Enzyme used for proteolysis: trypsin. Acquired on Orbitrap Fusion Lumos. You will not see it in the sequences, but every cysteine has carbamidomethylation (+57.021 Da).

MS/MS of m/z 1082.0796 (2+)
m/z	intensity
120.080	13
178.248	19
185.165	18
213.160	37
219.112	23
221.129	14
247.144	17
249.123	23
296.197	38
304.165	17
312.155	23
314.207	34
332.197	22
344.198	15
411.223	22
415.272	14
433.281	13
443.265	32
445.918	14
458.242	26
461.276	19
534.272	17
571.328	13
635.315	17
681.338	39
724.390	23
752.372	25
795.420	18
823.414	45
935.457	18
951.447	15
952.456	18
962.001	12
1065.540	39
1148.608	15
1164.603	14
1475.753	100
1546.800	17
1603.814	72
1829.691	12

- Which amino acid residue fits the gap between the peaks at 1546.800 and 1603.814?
  The separation is 57.014, consistent with glycine (G) at residue mass 57.021.

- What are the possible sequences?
  VITFVGAPDVVLEAAFQCVK (confidence 99%)

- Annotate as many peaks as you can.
  534.272 = y4, 681.338 = y5, 752.372 = y6, 823.414 = y7, 952.456 = y8, 1065.540 = y9, 1164.603 = y10, 1475.753 = y13, 1546.800 = y14, 1603.814 = y15, 213.160 = b2, 314.207 = b3, 461.276 = b4, 296.197 = b3-H2O, 443.265 = b4-H2O, 185.165 = a2, 433.281 = a4, 219.112 = internal AF, 221.129 = internal TF-CO, 247.144 = internal FV, 249.123 = internal TF, 304.165 = internal FVG, 312.155 = internal PDV, 411.223 = internal PDVV, 120.080 = Imm-F

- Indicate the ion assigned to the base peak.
  m/z 1475.753 is y13: the last 13 residues (PDVVLEAAFQCVK), charge 1+.